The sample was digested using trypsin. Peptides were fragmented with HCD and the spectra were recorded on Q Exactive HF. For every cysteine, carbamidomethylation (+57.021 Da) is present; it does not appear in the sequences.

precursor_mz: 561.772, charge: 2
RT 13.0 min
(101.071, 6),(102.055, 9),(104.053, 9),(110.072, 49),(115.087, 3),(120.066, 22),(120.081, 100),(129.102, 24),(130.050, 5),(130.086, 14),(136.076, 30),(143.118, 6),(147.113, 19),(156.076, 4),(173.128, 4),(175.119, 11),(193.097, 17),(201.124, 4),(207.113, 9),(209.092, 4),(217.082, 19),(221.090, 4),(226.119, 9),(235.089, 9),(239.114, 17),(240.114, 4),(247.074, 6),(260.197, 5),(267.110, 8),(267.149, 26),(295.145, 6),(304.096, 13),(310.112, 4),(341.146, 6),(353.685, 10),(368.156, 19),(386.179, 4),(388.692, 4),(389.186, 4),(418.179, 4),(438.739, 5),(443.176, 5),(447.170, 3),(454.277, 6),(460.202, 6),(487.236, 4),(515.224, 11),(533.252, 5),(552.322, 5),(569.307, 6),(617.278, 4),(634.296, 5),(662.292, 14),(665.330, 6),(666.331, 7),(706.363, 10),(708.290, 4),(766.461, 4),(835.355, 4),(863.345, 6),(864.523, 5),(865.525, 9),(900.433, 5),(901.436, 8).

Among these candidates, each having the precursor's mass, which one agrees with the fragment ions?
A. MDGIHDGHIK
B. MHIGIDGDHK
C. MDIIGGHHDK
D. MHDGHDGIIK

A fits best.

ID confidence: very strong, 99%
Ions assigned: 104.053 [Imm-M]; 110.072 [Imm-H]; 129.102 [y1-H2O]; 130.086 [y1-NH3]; 147.113 [y1]; 247.074 [b2]; 260.197 [y2]; 304.096 [b3]; 310.112 [int. HDG]; 353.685 [y6 2+]; 438.739 [y8 2+]; 454.277 [y4]; 569.307 [y5]; 706.363 [y6]; 835.355 [a8]; 863.345 [b8]